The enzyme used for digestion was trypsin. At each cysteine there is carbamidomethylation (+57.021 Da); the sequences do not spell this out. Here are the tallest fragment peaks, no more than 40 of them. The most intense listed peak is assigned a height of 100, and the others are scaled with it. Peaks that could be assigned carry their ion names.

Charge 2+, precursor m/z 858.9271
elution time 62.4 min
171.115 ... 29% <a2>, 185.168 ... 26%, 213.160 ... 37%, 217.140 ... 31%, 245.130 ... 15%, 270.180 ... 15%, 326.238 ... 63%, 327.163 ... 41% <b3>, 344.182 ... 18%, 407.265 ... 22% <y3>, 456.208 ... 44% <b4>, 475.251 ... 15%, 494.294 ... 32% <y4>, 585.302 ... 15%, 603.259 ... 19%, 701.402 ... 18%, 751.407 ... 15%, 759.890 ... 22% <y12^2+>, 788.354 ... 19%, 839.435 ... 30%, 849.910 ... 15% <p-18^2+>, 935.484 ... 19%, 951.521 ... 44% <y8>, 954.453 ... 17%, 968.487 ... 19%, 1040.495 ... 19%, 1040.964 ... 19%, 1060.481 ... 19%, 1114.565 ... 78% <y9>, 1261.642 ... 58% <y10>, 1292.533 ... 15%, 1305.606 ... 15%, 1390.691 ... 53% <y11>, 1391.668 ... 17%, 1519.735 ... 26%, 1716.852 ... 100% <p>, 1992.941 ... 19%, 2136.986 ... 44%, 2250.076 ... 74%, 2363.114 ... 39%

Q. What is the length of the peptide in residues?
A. It contains 14 residues.

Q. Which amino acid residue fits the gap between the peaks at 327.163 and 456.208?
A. That is a gap of 129.045, so it matches glutamate (E) (residue mass 129.043).

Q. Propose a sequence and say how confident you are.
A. TPQEFYQDTLSFLK (99%)

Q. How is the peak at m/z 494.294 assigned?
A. m/z 494.294: y4, the last 4 residues (SFLK), charge 1+.